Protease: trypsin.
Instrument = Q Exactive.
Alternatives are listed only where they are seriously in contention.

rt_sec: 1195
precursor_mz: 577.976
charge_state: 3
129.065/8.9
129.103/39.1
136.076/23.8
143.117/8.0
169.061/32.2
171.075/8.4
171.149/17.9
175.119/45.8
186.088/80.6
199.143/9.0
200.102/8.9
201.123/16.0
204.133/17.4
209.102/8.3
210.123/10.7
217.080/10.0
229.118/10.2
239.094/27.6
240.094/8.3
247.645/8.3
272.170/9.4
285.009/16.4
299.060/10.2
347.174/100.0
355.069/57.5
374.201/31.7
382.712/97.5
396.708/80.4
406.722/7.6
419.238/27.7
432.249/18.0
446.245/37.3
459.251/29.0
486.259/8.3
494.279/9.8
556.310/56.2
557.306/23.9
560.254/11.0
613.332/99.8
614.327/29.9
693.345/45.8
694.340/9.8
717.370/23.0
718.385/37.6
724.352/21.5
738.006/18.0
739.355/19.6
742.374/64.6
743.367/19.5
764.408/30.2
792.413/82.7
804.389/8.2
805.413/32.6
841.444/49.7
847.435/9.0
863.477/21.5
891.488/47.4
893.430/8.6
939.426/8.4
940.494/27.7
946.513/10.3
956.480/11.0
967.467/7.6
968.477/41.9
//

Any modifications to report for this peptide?
None to report.

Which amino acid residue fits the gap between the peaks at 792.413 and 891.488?
The gap amounts to 99.075; the matching residue is valine (V) at residue mass 99.068.

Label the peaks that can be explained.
{"204.133": "y2 +GK", "459.251": "y5 +PGT", "556.310": "y6 +P", "613.332": "y7 +G", "742.374": "y8 +E", "841.444": "y9 +V", "693.345": "b6", "347.174": "b6^2+", "792.413": "b7 +V", "396.708": "b7^2+", "891.488": "b8 +V", "446.245": "b8^2+", "129.103": "y1-18", "724.352": "y8-18", "171.149": "VV-28 internal", "199.143": "VV internal", "201.123": "VE-28 internal", "229.118": "VE internal"}

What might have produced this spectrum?
LRHDNGVVVEGPPGTGK
Conf.: confident, 99%
Runners-up: none close

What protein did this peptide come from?
DNA helicase (FRAAL5977, Q0RD71), residues 399 to 415.

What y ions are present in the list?
y2, y5, y6, y7, y8 and y9.

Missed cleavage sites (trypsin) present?
The sequence shows 1: after R2.

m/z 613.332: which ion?
The identity of the m/z 613.332 peak is y7: the last 7 residues (GPPGTGK), charge 1+.